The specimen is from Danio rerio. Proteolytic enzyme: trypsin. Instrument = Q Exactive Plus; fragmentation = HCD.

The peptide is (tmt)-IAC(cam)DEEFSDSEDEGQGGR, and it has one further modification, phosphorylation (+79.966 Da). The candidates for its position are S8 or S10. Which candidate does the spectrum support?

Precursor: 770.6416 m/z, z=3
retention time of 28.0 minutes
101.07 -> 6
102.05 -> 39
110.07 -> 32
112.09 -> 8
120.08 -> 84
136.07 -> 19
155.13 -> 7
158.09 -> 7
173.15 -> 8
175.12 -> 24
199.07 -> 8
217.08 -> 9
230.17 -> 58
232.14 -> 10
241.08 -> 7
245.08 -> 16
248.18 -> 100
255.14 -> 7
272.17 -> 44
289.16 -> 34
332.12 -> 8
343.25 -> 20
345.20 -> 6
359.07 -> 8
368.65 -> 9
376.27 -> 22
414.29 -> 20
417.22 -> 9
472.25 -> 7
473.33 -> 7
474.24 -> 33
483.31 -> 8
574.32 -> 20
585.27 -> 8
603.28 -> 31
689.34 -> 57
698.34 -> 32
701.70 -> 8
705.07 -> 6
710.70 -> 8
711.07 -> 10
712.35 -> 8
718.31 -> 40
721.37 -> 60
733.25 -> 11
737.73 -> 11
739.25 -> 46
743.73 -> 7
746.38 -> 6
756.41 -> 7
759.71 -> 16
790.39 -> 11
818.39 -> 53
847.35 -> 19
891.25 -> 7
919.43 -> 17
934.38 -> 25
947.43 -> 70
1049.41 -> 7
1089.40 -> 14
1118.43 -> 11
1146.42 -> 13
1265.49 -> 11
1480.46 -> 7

Site = S8; peptide = (tmt)-IAC(cam)DEEFS(ph)DSEDEGQGGR. Placement on S8 fits y9 at 934.38 and y10 at 1049.41; placement on S10 does not.

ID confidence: 99%
Peak labels: 120.08 is immonium F | 947.43 is b6 | 230.17 is cleaved tag | 689.34 is b4 | 818.39 is b5 | 718.31 is y7 | 102.05 is immonium E | 289.16 is y3 | 474.24 is y5 | 603.28 is y6 | 934.38 is y9 | 175.12 is y1 | 574.32 is b3 | 414.29 is b2 | 343.25 is b1 | 847.35 is y8 | 919.43 is a6 | 245.08 is internal DE | 1118.43 is y11-H3PO4 | 790.39 is a5 | 1265.49 is y12-H3PO4 | 232.14 is y2 | 417.22 is y4 | 217.08 is internal SE | 199.07 is internal SE-H2O | 112.09 is immonium R-NH3 | 585.27 is y6-H2O | 1049.41 is y10 | 158.09 is y1-NH3 | 101.07 is immonium Q